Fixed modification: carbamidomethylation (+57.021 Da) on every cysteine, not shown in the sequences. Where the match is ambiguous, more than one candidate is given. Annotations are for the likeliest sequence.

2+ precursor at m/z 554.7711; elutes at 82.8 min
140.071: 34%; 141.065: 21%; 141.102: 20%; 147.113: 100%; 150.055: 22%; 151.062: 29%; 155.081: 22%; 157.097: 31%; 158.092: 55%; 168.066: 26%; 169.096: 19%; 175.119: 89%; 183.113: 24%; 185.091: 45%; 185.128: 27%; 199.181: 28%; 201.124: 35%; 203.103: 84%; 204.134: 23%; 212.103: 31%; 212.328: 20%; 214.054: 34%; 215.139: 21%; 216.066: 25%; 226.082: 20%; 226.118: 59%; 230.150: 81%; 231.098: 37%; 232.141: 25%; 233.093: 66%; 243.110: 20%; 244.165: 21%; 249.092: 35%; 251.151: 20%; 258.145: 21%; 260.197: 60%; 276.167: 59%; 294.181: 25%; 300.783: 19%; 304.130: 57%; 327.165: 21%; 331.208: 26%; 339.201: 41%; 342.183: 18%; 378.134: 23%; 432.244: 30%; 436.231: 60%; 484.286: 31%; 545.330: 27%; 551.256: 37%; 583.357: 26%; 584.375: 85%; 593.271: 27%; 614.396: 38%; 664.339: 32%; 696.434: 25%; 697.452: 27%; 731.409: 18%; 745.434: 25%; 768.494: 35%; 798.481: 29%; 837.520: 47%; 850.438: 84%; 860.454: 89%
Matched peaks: 147.113 [y1 +K], 260.197 [y2 +I], 432.244 [y4 +GD], 545.330 [y5 +I], 731.409 [y6 +W], 860.454 [y7 +E], 249.092 [b2 +TM(+15.99)], 378.134 [b3 +E], 185.091 [b2-CH4SO]
Leading candidate: TM(+15.99)EWIGDIK (prob. 99%)
Modified residues: oxidation on M2 | Elemental formula: C49H77N11O16S | Monoisotopic mass: 1107.5270 Da | Error: +0.5 ppm | Intensity explained: 18% | Bonds covered: 6 of 8 | Precursor neutral mass: 1107.528 Da | Order taken from the database: T1-M2, G6-D7

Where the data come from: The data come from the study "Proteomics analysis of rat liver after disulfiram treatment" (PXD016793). The sample was taken from Rattus norvegicus. Experimental condition: strain: Sprague-Dawley; material: liver; treatment: disulfiram; dose: 100 mg/kg body weight; medium: standard diet; time: 12 weeks. Protease: trypsin. The peptide ions were fragmented by HCD; the mass spectrometer was Q Exactive.